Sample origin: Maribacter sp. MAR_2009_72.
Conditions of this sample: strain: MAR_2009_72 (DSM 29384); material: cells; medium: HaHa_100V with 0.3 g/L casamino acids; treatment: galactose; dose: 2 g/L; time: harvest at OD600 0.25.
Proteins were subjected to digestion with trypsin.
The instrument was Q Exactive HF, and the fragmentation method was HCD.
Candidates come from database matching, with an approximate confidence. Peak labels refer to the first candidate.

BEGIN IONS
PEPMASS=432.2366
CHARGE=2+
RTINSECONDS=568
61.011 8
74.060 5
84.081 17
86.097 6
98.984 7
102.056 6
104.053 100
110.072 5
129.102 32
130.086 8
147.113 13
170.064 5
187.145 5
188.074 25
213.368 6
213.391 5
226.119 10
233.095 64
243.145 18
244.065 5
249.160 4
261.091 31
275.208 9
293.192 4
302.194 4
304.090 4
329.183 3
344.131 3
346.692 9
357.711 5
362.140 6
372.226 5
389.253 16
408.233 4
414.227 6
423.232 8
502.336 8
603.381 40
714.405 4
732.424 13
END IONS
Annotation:
147.113,y1
275.208,y2
389.253,y3
502.336,y4
603.381,y5
302.194,y5++
732.424,y6
261.091,b2
362.140,b3
129.102,y1-H2O
130.086,y1-NH3
372.226,y3-NH3
293.192,y5-H2O++
714.405,y6-H2O
357.711,y6-H2O++
344.131,b3-H2O
233.095,a2
423.232,parent-H2O++
243.145,internal NK
329.183,internal TIN
74.060,T immonium
84.081,K-NH3 immonium
86.097,L/I immonium
102.056,E immonium
104.053,M immonium
Best hit: METINKK
Estimated probability: 99%
Modified residues: none | Molecular formula: C36H66N10O12S | Precursor mass error: +0.5 ppm | Matched intensity: 80% | Bond coverage: 6 of 6 | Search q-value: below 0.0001 | Measured neutral mass: 862.459 Da | Residues whose order the peaks leave open: none